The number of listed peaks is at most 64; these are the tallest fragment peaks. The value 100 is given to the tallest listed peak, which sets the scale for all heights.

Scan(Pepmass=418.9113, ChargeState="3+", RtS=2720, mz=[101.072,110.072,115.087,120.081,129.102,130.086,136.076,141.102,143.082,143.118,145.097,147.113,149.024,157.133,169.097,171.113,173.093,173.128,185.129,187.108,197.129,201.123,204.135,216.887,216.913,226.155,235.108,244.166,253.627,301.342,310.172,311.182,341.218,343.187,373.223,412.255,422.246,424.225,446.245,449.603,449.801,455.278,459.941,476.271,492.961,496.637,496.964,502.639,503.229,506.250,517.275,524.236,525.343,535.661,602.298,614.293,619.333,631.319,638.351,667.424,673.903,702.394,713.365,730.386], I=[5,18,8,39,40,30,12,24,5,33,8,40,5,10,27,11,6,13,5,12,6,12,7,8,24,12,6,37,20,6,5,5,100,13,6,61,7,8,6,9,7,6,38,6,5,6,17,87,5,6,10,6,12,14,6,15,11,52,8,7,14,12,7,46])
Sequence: KPFSGNVIAPPK
Estimated confidence: confident, 99%
Mods: none
Chemical formula: C59H95N15O15
Calculated monoisotopic mass: 1253.7132 Da
Error: -0.9 ppm
Cleavages seen: 9 of 11
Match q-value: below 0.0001
Protein match: Cytoplasmic polyadenylation element-binding protein 2 (Cpeb2, Q812E0)
Protein positions: 100-111
Species: Mus musculus
Peak assignments:
341.22 y3
412.26 y4
631.32 b6
730.39 b7
147.11 y1
129.10 y1-H2O
120.08 immonium F
244.17 y2
130.09 y1-NH3
169.10 internal AP
141.10 internal AP-CO
614.29 b6-NH3
226.16 b2
525.34 y5
702.39 a7
171.11 y3++
517.28 b5
157.13 internal IA-CO
713.37 b7-NH3
235.11 internal FS
373.22 b3
185.13 internal IA

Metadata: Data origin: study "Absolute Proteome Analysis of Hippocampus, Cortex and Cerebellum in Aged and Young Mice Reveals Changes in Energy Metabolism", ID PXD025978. organism=Mus musculus. Conditions of this sample: strain: C57BL/10J; extract: SDS lysate, MED FASP LysC and trypsin digest. Protease used: trypsin. The spectra come from Q Exactive HF, and fragmentation was by HCD.